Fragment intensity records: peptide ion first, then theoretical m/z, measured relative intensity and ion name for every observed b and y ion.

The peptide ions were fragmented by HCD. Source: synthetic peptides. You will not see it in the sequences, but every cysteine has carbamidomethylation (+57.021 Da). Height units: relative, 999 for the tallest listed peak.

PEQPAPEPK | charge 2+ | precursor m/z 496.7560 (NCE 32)
<peaks>
147.113 : 874 y1,
227.103 : 989 b2,
244.166 : 999 y2,
355.161 : 601 b3,
383.708 : 398 y7++,
452.214 : 351 b4,
470.261 : 315 y4,
638.351 : 897 y6,
766.409 : 465 y7,
895.452 : 598 y8
</peaks>

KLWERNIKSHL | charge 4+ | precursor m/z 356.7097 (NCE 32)
<peaks>
132.102 : 828 y1,
269.161 : 582 y2,
356.193 : 934 y3,
394.884 : 110 y9+++,
432.579 : 208 y10+++,
484.288 : 379 y4,
498.783 : 633 y8++,
591.823 : 999 y9++,
827.452 : 312 b6
</peaks>

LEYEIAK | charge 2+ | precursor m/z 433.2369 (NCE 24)
<peaks>
147.113 : 153 y1,
218.150 : 39 y2,
243.134 : 999 b2,
331.234 : 50 y3,
406.197 : 36 b3,
460.277 : 52 y4,
623.340 : 686 y5,
752.383 : 326 y6
</peaks>

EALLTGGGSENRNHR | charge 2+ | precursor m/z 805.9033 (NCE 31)
<peaks>
175.119 : 999 y1,
201.087 : 361 b2,
312.178 : 159 y2,
314.171 : 475 b3,
426.221 : 137 y3,
513.745 : 42 y9++,
528.303 : 50 b5,
542.256 : 82 y10++,
592.779 : 71 y11++,
649.321 : 164 y12++,
696.365 : 259 y5,
705.863 : 101 y13++,
718.847 : 66 b14++,
741.382 : 581 y14++,
825.407 : 43 y6,
1083.504 : 84 y10,
1184.552 : 135 y11,
1185.586 : 134 b12,
1297.636 : 49 y12,
1299.629 : 115 b13,
1436.688 : 697 b14
</peaks>

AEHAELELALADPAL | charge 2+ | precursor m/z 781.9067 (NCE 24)
<peaks>
132.102 : 5 y1,
203.139 : 29 y2,
300.192 : 999 y3,
338.146 : 10 b3,
409.183 : 17 b4,
415.219 : 257 y4,
447.222 : 8 b8++,
482.740 : 63 b9++,
486.256 : 55 y5,
538.226 : 36 b5,
539.282 : 70 b10++,
574.801 : 42 b11++,
599.340 : 71 y6,
632.314 : 77 b12++,
651.310 : 58 b6,
670.377 : 32 y7,
680.841 : 129 b13++,
716.359 : 63 b14++,
780.352 : 98 b7,
783.461 : 10 y8,
893.436 : 164 b8,
912.504 : 8 y9,
964.473 : 325 b9,
1077.557 : 231 b10,
1148.595 : 223 b11,
1263.622 : 516 b12,
1431.711 : 7 b14
</peaks>

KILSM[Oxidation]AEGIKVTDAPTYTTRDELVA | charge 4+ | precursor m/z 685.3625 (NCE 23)
<peaks>
189.123 : 97 y2,
242.186 : 12 b2,
302.207 : 23 y3,
701.884 : 35 b13++,
702.378 : 40 y6,
731.724 : 39 b20+++,
737.403 : 98 b14++,
803.426 : 25 y7,
813.081 : 360 b22+++,
836.453 : 52 b16++,
850.776 : 999 b23+++,
883.798 : 156 b24+++,
904.473 : 31 y8,
917.985 : 25 b17++,
959.523 : 31 b9
</peaks>

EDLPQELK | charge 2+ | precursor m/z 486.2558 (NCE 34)
<peaks>
147.113 : 135 y1,
245.077 : 315 b2,
260.197 : 193 y2,
307.679 : 556 y5++,
358.161 : 8 b3,
364.221 : 18 y6++,
389.239 : 132 y3,
517.298 : 138 y4,
583.272 : 7 b5,
614.351 : 999 y5,
727.435 : 87 y6,
842.462 : 27 y7
</peaks>

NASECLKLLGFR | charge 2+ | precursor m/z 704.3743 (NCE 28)
<peaks>
175.119 : 144 y1,
186.087 : 381 b2,
273.119 : 93 b3,
322.187 : 48 y2,
379.209 : 441 y3,
402.162 : 65 b4,
492.293 : 341 y4,
503.797 : 181 y8++,
562.193 : 76 b5,
568.318 : 162 y9++,
605.377 : 488 y5,
611.834 : 999 y10++,
647.353 : 374 y11++,
675.277 : 98 b6,
733.472 : 410 y6,
803.372 : 41 b7,
846.556 : 232 y7,
916.456 : 129 b8,
1006.587 : 331 y8,
1029.540 : 133 b9,
1086.561 : 22 b10,
1135.629 : 230 y9,
1222.661 : 375 y10,
1233.630 : 24 b11
</peaks>

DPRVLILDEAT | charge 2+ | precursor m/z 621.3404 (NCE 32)
<peaks>
120.066 : 298 y1,
191.103 : 235 y2,
320.145 : 25 y3,
347.716 : 54 b6++,
369.188 : 30 b3,
404.258 : 137 b7++,
461.771 : 106 b8++,
468.257 : 32 b4,
526.293 : 25 b9++,
581.341 : 250 b5,
694.425 : 465 b6,
807.509 : 999 b7,
922.536 : 340 b8,
1051.578 : 269 b9,
1122.615 : 33 b10
</peaks>